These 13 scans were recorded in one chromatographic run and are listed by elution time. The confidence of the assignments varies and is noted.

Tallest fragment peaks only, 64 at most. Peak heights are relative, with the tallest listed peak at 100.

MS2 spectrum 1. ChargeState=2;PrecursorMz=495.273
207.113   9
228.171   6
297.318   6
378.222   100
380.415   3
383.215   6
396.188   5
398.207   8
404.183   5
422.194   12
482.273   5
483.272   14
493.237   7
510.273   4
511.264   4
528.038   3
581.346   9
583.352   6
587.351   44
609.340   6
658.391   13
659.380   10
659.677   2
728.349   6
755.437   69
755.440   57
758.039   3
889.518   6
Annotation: 587.351 y6, 658.391 y7, 755.440 y8, 378.222 y8^2+, 228.171 y2-H2O, 207.113 a2
Plausible peptides:
#1 SFPAAAQAVK (90%)
Share of listed intensity explained: 54%

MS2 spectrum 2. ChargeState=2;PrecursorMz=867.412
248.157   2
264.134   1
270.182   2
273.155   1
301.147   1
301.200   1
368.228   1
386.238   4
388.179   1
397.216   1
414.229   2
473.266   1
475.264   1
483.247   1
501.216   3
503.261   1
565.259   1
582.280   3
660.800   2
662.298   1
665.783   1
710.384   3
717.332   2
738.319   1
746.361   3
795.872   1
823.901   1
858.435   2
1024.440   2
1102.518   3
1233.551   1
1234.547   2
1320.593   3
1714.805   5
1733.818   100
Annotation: 248.157 y2, 582.280 y5, 710.384 y6, 1102.518 y9, 1233.551 y10, 1320.593 y11, 660.800 y11^2+, 717.332 y12^2+, 823.901 y15^2+, 301.147 b4, 414.229 b5, 1024.440 b10, 662.298 b13^2+, 565.259 y5-NH3, 483.247 b6-H2O, 273.155 a4, 386.238 a5, 1733.818 p, 1234.547 y10 iso1
Plausible peptides:
#1 SGVGISMYNDKNGYTK (99%)
Share of listed intensity explained: 83%

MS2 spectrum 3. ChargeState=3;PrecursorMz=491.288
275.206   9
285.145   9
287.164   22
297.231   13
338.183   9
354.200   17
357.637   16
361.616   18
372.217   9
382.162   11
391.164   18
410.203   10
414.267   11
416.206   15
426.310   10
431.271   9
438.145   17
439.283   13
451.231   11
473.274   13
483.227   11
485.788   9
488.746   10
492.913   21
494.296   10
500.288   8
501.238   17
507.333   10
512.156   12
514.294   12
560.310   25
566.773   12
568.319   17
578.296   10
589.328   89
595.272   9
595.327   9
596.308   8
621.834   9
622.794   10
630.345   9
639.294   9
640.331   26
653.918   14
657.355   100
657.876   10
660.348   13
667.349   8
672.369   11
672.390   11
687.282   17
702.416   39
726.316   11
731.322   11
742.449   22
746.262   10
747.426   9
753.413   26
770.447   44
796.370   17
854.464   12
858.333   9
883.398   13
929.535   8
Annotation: 275.206 y2, 589.328 y5, 702.416 y6, 929.535 y8, 672.390 y12^2+, 657.355 b6, 770.447 b7, 354.200 b3-NH3, 640.331 b6-NH3, 753.413 b7-NH3
Plausible peptides:
#1 KLEATNLLNEAKK (99%)
Share of listed intensity explained: 36%

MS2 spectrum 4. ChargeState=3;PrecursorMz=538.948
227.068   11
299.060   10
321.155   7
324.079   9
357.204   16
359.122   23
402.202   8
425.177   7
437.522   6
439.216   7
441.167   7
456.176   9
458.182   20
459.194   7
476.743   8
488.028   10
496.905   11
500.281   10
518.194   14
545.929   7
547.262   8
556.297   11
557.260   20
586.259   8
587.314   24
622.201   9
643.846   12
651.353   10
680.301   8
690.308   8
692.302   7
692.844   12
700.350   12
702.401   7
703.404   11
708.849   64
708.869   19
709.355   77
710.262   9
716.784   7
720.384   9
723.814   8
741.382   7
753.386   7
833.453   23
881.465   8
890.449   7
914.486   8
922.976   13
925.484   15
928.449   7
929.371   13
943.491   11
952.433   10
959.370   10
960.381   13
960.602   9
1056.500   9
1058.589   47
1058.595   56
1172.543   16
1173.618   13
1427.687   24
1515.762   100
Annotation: 702.401 y6, 833.453 y7, 1058.589 y9, 1173.618 y10, 587.314 y10^2+, 651.353 y11^2+, 708.849 y12^2+, 1515.762 y13, 557.260 b5, 700.350 y12-NH3^2+, 359.122 internal DQD, 709.355 y12^2+ iso1
Plausible peptides:
#1 VVDQDPKMDELVVK (90%)
Share of listed intensity explained: 43%

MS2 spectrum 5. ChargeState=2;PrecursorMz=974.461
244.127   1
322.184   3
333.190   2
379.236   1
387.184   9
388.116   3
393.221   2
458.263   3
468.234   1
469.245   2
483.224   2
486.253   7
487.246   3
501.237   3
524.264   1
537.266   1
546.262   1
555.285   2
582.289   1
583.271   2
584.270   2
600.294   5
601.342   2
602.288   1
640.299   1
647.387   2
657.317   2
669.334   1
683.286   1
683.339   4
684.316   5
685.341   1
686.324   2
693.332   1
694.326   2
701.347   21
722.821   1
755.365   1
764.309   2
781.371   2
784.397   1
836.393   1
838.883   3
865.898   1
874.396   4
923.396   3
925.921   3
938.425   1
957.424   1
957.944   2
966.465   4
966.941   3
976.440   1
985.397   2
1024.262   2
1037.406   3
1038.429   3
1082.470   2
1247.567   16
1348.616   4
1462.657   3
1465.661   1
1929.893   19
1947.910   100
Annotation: 322.184 y2, 393.221 y3, 693.332 y6, 1247.567 y11, 1348.616 y12, 1462.657 y13, 781.371 y14^2+, 838.883 y15^2+, 874.396 y16^2+, 387.184 b4, 486.253 b5, 600.294 b6, 701.347 b7, 722.821 y13-H2O^2+, 865.898 y16-NH3^2+, 582.289 b6-H2O, 583.271 b6-NH3, 683.339 b7-H2O, 684.316 b7-NH3, 458.263 a5, 1947.910 p
Plausible peptides:
#1 VTADVNTPLDDNDNAAFR (99%)
Share of listed intensity explained: 67%

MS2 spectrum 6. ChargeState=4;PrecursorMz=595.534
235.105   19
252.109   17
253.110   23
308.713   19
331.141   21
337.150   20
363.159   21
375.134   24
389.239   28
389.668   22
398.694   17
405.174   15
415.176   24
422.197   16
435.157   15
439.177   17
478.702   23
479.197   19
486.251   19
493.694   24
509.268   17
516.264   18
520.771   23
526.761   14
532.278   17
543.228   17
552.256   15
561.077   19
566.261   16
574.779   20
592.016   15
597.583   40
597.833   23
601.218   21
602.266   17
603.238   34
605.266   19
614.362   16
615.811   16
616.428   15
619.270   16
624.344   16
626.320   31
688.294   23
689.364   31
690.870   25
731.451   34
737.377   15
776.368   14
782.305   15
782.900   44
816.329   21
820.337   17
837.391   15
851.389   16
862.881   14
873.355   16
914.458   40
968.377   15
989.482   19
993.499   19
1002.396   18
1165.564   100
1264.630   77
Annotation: 389.239 y3, 914.458 y7, 1165.564 y9, 1264.630 y10, 689.364 y11^2+, 816.329 b7, 1002.396 b8, 574.779 y9-NH3^2+, 543.228 internal NHYQ
Plausible peptides:
#1 GENHYSQWIVNHYQYAIEK (90%)
Share of listed intensity explained: 24%

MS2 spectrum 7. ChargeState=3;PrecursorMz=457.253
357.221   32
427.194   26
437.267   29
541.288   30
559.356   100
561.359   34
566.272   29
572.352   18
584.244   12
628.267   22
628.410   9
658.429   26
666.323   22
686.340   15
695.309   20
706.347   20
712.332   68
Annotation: 559.356 y5, 658.429 y6, 712.332 b6, 357.221 y3-H2O, 695.309 b6-NH3
Plausible peptides:
#1 KYGSEFVALISR (60%)
#2 another sequence or form (40%)

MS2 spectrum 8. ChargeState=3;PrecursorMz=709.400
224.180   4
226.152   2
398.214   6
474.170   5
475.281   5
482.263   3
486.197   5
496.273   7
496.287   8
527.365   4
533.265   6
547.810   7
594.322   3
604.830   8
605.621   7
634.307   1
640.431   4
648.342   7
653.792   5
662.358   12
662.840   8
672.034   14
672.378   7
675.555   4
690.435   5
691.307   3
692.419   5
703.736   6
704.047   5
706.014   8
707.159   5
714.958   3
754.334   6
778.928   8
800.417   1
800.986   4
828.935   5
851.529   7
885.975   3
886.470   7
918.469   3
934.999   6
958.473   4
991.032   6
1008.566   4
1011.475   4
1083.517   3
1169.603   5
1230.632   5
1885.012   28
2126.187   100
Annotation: 527.365 y5, 778.928 y14^2+, 1885.012 y17, 851.529 b8, 547.810 b10^2+, 604.830 b11^2+, 662.358 b12^2+, 800.417 b14^2+, 828.935 b15^2+, 224.180 b2-H2O, 703.736 p-NH3^3+, 2126.187 p
Plausible peptides:
#1 IKAEKPALDQNDIYGILPK (90%)
Share of listed intensity explained: 49%

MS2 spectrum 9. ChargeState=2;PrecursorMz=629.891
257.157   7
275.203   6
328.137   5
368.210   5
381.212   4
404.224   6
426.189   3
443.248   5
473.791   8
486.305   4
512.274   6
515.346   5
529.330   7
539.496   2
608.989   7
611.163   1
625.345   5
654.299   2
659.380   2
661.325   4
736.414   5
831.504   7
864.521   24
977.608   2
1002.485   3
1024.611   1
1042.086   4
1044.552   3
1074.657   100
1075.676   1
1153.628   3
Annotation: 275.203 y2, 864.521 y7, 977.608 y8, 1074.657 y9, 443.248 internal ETVL
Plausible peptides:
#1 AIPLFETVLKK (90%)
Share of listed intensity explained: 55%

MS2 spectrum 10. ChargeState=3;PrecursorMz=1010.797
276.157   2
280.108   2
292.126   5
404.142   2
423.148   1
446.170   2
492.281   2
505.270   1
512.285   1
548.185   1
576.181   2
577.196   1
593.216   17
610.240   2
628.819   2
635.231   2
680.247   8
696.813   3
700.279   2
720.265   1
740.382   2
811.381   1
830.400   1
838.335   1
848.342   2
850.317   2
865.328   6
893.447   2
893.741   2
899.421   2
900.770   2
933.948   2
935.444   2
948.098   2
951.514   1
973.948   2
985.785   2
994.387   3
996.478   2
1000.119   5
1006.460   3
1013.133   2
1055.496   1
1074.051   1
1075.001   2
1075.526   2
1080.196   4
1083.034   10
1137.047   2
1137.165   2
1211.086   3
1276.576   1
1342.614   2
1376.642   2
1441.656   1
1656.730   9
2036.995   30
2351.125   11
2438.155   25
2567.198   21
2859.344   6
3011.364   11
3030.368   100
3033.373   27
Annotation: 276.157 y2, 1656.730 y14, 2036.995 y18, 1083.034 y19^2+, 2351.125 y20, 2567.198 y22, 593.216 b5, 680.247 b6, 994.387 b8, 973.948 b17^2+, 1055.496 b18^2+, 2438.155 b21, 1342.614 b23^2+, 1211.086 y21-NH3^2+, 446.170 b4-H2O, 3030.368 p
Plausible peptides:
#1 GDYQESWQPALVSEKDLYEAQDMAEK (90%)
Share of listed intensity explained: 64%

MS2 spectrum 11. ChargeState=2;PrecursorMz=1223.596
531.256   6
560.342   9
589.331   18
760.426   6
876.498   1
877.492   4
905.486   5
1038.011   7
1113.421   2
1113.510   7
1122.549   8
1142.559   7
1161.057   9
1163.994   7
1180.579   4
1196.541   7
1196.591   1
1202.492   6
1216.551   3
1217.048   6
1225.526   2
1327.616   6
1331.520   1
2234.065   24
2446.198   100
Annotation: 760.426 y7, 1196.591 y11, 1327.616 y12, 2234.065 y20
Plausible peptides:
#1 IVYVNPAFSQMSGYESNEIIGK (60%)
#2 another sequence or form (40%)

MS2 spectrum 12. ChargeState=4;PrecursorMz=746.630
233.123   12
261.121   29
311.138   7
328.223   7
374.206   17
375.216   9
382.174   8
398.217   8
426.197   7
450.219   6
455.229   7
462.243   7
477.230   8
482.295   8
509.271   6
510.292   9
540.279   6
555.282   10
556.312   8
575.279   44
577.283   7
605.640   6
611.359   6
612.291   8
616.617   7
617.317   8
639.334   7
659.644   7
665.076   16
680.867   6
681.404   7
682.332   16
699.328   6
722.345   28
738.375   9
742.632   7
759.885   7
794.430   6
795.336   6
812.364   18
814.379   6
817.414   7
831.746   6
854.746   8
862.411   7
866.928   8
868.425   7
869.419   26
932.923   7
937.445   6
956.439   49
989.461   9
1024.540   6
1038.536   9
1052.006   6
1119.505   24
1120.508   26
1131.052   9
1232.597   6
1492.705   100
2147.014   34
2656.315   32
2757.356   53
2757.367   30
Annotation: 812.364 y7, 577.283 y10^2+, 659.644 y18^3+, 2147.014 y20, 2656.315 y25, 2757.356 y26, 328.223 b3, 795.336 y7-NH3, 612.291 y11-NH3^2+
Plausible peptides:
#1 LITPAEVIGINGAEHVESLDIEENGAHR (60%)
#2 another sequence or form (40%)

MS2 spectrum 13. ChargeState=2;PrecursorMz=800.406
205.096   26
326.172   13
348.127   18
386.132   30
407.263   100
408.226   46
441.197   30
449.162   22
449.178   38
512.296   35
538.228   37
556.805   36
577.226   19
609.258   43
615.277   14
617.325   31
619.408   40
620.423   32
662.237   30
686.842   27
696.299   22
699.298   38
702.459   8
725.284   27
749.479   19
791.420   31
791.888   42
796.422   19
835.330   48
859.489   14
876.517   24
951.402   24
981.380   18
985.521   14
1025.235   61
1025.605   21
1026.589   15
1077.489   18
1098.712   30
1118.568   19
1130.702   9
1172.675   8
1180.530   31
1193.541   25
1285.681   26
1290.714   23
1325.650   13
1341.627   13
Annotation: 407.263 y3, 619.408 y5, 876.517 y7, 512.296 y8^2+, 1285.681 y10, 577.226 b6, 981.380 b9, 1193.541 b11, 859.489 y7-NH3, 835.330 b8-NH3, 791.888 p-NH3^2+, 449.162 internal GEDF, 538.228 internal DFFQ
Plausible peptides:
#1 GAGEDFFQEIVFLK (90%)
Share of listed intensity explained: 34%

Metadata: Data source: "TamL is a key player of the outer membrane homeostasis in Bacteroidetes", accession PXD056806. Sample species: Flavobacterium johnsoniae. Recorded for this sample: medium: CYE medium. The protease here was trypsin. For these measurements the instrument was timsTOF Pro.